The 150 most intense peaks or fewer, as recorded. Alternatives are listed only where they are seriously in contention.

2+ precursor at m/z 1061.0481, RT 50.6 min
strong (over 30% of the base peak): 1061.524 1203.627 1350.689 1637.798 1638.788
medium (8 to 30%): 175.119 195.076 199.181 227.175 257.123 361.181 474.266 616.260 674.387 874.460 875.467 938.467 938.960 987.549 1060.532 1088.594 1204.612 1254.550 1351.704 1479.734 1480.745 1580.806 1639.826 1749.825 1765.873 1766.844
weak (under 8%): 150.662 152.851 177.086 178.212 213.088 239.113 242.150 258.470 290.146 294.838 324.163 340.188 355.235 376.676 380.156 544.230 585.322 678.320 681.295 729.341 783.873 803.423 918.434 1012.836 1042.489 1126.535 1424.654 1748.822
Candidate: ILQQGTEFDTLAETVLADR as its M+1 isotope, 90%
Mods: none | Calculated mass: 2119.0797 Da | Backbone bonds with an ion: 16 of 18 | Species: Homo sapiens | Stretches of unproven order: T14-V15
Explained peaks: 1638.79 y15 isotope, 1203.63 y11, 1637.80 y15, 1350.69 y12, 874.46 y8, 199.18 a2, 1351.70 y12 isotope, 1479.73 y13, 1480.75 y13 isotope, 1088.59 y10, 227.18 b2, 938.96 y17-NH3 2+, 1765.87 y16, 987.55 y9, 875.47 y8 isotope, 361.18 y3, 474.27 y4, 1580.81 y14, 175.12 y1, 674.39 y6, 938.47 y17-H2O 2+, 257.12 internal QQ, 1749.83 y16-NH3 isotope, 1748.82 y16-NH3, 803.42 y7, 355.24 b3, 290.15 y2, 242.15 internal LQ

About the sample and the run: The sample was obtained from Homo sapiens. Conditions of this sample: run type: fraction series; strain: MHCC97H; material: cells; health: hepatocellular carcinoma; method: Q Exactive, data-dependent LC-MS/MS; fraction: fraction 9. Fragmentation | HCD.